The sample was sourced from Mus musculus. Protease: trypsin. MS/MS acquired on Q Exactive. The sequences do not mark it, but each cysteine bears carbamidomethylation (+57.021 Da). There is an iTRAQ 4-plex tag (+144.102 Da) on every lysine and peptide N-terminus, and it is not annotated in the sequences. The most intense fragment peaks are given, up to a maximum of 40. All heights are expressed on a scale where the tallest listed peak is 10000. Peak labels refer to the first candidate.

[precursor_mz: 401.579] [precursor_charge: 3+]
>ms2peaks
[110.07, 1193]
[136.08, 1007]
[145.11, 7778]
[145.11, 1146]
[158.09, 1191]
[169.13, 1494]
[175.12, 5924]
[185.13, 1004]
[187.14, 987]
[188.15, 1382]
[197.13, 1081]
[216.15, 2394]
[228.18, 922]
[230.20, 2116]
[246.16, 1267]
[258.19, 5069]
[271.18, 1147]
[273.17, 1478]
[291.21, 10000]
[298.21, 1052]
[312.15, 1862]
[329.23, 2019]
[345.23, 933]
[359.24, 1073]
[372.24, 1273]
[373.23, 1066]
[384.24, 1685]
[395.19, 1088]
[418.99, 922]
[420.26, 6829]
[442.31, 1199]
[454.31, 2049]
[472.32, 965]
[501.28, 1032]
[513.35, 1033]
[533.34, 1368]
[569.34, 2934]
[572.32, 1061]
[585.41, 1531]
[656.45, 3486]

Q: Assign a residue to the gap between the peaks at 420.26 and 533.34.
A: They sit 113.08 apart, and that matches leucine or isoleucine (L/I) (residue mass 113.08).

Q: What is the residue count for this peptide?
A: The peptide is 8 residues long.

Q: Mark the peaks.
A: 145.11 cleaved tag | 230.20 a1 | 258.19 b1 | 291.21 y1 | 312.15 internal PVD | 420.26 y2 | 454.31 b3 | 533.34 y3 | 569.34 b4

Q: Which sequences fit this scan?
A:
* IPVDTLEK [near certain]

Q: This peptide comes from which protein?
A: Complex I assembly factor ACAD9, mitochondrial (Acad9, Q8JZN5), residues 97 to 104.